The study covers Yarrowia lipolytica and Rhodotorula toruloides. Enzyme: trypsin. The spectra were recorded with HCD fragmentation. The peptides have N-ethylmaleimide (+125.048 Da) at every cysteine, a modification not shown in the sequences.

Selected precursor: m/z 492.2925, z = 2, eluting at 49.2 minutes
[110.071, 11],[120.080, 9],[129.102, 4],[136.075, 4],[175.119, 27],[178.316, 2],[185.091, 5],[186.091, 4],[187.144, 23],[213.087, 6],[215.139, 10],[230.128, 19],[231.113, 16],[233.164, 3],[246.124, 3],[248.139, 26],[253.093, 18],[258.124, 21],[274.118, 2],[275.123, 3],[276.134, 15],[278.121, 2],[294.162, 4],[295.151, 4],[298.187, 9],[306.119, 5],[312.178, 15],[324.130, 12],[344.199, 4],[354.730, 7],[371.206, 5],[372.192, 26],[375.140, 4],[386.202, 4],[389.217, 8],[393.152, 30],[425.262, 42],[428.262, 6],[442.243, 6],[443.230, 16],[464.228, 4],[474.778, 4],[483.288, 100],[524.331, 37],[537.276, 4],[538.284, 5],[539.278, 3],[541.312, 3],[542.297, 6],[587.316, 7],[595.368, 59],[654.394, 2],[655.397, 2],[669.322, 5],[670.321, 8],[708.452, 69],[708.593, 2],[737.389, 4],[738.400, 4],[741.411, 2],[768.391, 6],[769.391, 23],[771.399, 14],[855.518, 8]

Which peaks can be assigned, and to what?
- y1, 175.12
- y2, 312.18
- y3, 425.26
- y4, 524.33
- y5, 595.37
- y5^2, 298.19
- y6, 708.45
- y6^2, 354.73
- y7, 855.52
- y7^2, 428.26
- b2, 276.13
- b3, 389.22
- y2-NH3, 295.15
- b2-H2O, 258.12
- b3-H2O, 371.21
- b3-NH3, 372.19
- b4-H2O, 442.24
- b4-NH3, 443.23
- b5-H2O, 541.31
- b5-NH3, 542.30
- b6-H2O, 654.39
- a2, 248.14
- parent-H2O^2, 483.29
- imm H, 110.07
- imm F, 120.08

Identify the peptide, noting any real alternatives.
1) QFLAVLHR: high, 99%

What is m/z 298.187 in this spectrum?
m/z 298.187 is due to y5^2, that is, the last 5 residues (AVLHR), charge 2+.

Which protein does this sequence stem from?
malate synthase (Rt10032_c12g4845, A0A511KKB6, Rhodotorula toruloides), residues 308 to 315 (not unique: other genes encoding it, 3).

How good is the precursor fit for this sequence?
Expected m/z 492.2929; deviation -0.8 ppm.

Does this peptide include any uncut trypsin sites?
No missed cleavages.